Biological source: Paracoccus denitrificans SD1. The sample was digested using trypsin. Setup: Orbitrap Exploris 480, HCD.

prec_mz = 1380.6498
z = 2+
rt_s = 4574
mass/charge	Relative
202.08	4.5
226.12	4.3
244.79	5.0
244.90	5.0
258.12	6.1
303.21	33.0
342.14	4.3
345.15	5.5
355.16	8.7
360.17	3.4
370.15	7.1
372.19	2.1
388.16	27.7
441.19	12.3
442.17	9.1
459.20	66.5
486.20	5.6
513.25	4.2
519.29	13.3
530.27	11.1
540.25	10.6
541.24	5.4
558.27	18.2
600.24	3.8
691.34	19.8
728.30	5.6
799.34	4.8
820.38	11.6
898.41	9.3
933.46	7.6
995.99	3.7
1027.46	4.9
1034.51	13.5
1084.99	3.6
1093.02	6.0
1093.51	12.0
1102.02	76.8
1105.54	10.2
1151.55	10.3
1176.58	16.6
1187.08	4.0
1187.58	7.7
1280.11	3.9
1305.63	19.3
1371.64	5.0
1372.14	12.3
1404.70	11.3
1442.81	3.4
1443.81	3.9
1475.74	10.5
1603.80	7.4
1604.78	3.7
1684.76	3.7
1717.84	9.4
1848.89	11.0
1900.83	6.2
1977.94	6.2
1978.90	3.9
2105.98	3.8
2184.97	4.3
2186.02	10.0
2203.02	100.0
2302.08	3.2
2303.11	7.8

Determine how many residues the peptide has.
Residue count: 25.

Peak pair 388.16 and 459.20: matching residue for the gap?
That is a gap of 71.04, so it matches alanine (A) (residue mass 71.04).

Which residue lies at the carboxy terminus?
That is arginine (R).

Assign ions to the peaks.
y2 (303.21); y4 (519.29); y6 (691.34); y7 (820.38); y8 (933.46); y9 (1034.51); y10 (1105.54); y11 (1176.58); y12 (1305.63); y13 (1404.70); y14 (1475.74); y15 (1603.80); y16 (1717.84); y17 (1848.89); y18 (1977.94); y19 (2105.98); y20 (2203.02); y20++ (1102.02); y21 (2302.08); y21++ (1151.55); y22++ (1187.08); y23++ (1280.11); b2 (202.08); b3 (388.16); b4 (459.20); b5 (558.27); y20-NH3 (2186.02); y20-H2O++ (1093.02); y20-NH3++ (1093.51); b3-H2O (370.15); b4-H2O (441.19); b4-NH3 (442.17); b5-H2O (540.25); b5-NH3 (541.24); a3 (360.17); a5 (530.27); precursor-H2O++ (1371.64); precursor-NH3++ (1372.14); internal PQ (226.12); internal WA (258.12); internal SWA (345.15); internal PQE (355.16); internal PQEM (486.20); internal PQEMN (600.24); internal PQEMNQ (728.30); y22++ M+1 (1187.58)

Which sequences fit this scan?
  NSWAVPQEMNQAVEAATLEGDTDKR, probability 99%

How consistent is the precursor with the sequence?
Calculation gives m/z 1380.6483, hence an error of +1.1 ppm.

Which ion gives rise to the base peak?
At m/z 2203.02 the ion is y20, which denotes the last 20 residues (PQEMNQAVEAATLEGDTDKR), charge 1+.

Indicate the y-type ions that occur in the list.
y2, y4, y6, y7, y8, y9, y10, y11, y12, y13, y14, y15, y16, y17, y18, y19, y20, y21, y22 and y23.